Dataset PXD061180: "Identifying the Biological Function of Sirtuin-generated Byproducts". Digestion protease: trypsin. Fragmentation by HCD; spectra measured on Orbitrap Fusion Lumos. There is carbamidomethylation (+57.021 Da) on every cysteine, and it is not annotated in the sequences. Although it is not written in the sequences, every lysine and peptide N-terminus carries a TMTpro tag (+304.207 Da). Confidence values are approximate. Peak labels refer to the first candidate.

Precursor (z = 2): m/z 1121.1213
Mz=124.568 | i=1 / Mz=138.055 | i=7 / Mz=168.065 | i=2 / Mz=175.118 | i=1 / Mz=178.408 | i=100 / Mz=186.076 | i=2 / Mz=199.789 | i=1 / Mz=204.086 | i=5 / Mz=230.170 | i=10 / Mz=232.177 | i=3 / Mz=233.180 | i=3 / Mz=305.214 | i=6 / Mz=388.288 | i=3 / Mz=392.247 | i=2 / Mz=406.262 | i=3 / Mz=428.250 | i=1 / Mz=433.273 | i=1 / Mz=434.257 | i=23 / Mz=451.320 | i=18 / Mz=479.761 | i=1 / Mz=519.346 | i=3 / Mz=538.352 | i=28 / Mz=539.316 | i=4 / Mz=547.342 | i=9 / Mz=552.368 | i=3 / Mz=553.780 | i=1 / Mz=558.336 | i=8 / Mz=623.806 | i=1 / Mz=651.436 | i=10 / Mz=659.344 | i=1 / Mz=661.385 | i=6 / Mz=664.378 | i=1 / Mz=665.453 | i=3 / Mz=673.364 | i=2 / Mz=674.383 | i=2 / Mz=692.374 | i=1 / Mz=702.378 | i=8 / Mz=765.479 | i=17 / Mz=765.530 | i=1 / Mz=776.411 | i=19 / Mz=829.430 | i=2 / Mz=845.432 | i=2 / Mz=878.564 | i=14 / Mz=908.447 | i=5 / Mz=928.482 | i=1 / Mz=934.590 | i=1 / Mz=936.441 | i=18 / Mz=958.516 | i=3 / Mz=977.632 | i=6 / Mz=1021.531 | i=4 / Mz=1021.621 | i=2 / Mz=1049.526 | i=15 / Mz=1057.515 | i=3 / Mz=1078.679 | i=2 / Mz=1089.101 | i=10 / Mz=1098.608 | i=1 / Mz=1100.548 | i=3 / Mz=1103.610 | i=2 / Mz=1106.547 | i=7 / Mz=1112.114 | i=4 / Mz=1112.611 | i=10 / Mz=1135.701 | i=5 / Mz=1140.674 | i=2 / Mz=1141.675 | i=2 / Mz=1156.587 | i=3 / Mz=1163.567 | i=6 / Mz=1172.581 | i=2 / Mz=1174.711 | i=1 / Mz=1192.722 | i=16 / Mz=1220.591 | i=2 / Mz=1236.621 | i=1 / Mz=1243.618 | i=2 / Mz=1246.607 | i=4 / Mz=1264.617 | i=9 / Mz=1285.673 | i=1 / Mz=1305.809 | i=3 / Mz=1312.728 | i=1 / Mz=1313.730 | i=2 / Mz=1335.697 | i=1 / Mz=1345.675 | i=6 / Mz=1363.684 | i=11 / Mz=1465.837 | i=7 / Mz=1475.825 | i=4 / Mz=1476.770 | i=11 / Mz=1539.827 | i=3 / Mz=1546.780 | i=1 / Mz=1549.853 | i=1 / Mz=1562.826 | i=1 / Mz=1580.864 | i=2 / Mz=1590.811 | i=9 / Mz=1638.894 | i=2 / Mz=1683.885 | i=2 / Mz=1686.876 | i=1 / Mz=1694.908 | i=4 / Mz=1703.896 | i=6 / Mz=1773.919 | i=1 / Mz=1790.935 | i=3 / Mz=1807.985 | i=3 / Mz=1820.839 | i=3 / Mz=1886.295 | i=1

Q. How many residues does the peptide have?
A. Its length is 15 residues.

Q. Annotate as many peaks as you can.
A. 451.320 (y1 +K), 538.352 (y2 +S), 651.436 (y3 +I), 765.479 (y4 +N), 878.564 (y5 +L), 977.632 (y6 +V), 1078.679 (y7 +T), 1135.701 (y8 +G), 1192.722 (y9 +G), 1305.809 (y10 +I), 1465.837 (y11 +C), 1580.864 (y12 +D), 1694.908 (y13 +N), 1807.985 (y14 +I), 434.257 (b1 +E), 547.342 (b2 +I), 661.385 (b3 +N), 776.411 (b4 +D), 936.441 (b5 +C), 1049.526 (b6 +I), 1106.547 (b7 +G), 1163.567 (b8 +G), 1264.617 (b9 +T), 1363.684 (b10 +V), 1476.770 (b11 +L), 1590.811 (b12 +N), 1703.896 (b13 +I), 1790.935 (b14 +S), 1174.711 (y9-H2O), 1246.607 (b9-H2O), 1345.675 (b10-H2O), 1686.876 (b13-NH3), 406.262 (a1), 519.346 (a2), 908.447 (a5), 1021.531 (a6), 1236.621 (a9), 1335.697 (a10), 1562.826 (a12), 1112.114 (precursor-H2O²⁺), 1112.611 (precursor-NH3²⁺), 428.250 (internal-TVLN), 305.214 (intact tag)

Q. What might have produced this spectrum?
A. EINDCIGGTVLNISK (prob. 99%)
Probable co-eluting peptide: SFYPEEVSSM(+15.99)VLTK (2+), giving 539.316 (b2), 552.368 (y2), 665.453 (y3), 702.378 (b3), 1057.515 (b6), 1156.587 (b7), 1243.618 (b8), 1313.730 (y9), 1539.827 (y11)